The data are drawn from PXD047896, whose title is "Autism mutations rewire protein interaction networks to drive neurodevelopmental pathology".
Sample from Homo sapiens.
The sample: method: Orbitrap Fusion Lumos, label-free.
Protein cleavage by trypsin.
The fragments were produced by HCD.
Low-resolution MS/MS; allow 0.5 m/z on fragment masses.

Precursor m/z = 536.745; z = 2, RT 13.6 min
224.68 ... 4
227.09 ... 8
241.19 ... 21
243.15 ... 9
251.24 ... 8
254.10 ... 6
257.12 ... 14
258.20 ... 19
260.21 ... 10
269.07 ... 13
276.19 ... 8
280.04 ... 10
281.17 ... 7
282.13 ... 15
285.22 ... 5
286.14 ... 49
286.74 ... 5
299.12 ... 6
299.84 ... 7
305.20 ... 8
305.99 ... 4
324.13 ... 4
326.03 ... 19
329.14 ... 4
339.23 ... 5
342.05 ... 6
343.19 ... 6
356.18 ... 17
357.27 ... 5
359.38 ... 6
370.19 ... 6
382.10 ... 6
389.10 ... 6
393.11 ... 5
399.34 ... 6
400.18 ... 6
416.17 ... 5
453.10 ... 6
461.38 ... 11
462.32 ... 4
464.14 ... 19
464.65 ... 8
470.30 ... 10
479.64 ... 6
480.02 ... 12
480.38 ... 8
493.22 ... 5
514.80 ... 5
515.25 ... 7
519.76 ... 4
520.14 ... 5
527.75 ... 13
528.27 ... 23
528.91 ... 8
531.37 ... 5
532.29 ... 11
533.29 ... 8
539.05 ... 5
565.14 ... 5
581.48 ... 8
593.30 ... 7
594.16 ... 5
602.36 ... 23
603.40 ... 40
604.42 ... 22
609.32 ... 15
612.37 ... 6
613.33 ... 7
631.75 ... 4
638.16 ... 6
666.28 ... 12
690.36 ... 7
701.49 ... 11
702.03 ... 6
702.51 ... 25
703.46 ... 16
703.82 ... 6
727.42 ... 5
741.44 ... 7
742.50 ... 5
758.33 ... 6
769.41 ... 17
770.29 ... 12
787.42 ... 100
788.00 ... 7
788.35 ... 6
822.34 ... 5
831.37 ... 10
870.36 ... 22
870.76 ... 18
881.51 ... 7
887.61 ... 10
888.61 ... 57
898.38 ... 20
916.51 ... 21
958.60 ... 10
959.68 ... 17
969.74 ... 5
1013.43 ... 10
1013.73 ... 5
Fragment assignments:
ion	m/z
a2	258.20
b2-17	269.07
b2	286.14
y4	464.14
b4	480.38
parent-18^2	527.75
y5	593.30
b5	609.32
b6	666.28
y6	690.36
b7	769.41
y7	787.42
b8	898.38
y8	916.51
Proposed sequence: REPPEGCER
Probability: 99%
Elemental formula: C42H69N15O16S
Theoretical neutral mass: 1071.4767 Da
Share of listed intensity explained: 28%
Backbone bonds with an ion: 8 of 8